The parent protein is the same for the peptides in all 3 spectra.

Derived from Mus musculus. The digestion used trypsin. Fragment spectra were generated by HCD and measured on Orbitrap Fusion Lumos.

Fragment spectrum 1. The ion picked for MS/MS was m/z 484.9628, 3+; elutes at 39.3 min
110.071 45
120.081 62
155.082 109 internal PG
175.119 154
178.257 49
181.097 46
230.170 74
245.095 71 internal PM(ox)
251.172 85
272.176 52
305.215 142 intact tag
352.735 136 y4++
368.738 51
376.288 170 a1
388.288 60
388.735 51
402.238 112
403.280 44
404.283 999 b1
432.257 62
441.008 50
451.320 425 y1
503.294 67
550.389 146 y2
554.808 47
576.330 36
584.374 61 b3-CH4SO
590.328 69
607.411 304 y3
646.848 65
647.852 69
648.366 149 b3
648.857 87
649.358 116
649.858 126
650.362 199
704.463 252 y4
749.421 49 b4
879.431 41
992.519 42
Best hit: (tmtpro)-VPM(ox)TPGVK(tmtpro)
Assignment confidence: firm
Also possible: none in contention
Probably co-isolated: (tmtpro)-RLNDFASAVR (3+, m/z 484.95): y1 175.119, y4 432.257, y5 503.294, y6 650.362, y8 879.431, y9 992.519

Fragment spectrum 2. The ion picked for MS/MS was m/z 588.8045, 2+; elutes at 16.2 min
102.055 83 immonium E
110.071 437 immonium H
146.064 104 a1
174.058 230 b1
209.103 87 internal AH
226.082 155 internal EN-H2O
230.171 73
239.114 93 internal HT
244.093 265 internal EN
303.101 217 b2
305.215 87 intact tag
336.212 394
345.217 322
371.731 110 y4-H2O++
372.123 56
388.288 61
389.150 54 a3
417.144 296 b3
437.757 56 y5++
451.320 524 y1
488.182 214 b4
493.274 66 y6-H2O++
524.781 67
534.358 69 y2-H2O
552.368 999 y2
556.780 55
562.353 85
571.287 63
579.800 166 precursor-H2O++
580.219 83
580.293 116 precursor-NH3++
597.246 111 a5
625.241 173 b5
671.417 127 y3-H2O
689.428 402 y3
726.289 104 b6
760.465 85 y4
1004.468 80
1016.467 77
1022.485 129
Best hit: (ac)-MENAHTK(tmtpro)
Assignment confidence: firm
Also possible: none in contention

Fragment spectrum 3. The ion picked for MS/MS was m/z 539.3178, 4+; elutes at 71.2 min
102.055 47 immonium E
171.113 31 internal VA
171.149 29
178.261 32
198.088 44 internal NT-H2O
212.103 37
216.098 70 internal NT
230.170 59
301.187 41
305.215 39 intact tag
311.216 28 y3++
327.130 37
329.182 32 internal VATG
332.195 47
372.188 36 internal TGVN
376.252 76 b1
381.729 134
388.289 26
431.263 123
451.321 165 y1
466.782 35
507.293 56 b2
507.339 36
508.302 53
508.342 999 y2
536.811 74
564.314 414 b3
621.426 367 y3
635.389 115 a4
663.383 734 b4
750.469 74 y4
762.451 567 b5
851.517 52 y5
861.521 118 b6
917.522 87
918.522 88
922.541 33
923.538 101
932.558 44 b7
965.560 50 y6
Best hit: (tmtpro)-AMGVVVATGVNTEIGK(tmtpro)
Assignment confidence: firm
Also possible: none in contention

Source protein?
Sarcoplasmic/endoplasmic reticulum calcium ATPase 2 (Atp2a2, O55143).

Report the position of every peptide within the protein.
MENAHTK (1-7), AMGVVVATGVNTEIGK (219-234), VPMTPGVK (534-541).

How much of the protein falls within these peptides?
Coverage: 31 of 1044 residues, 3%.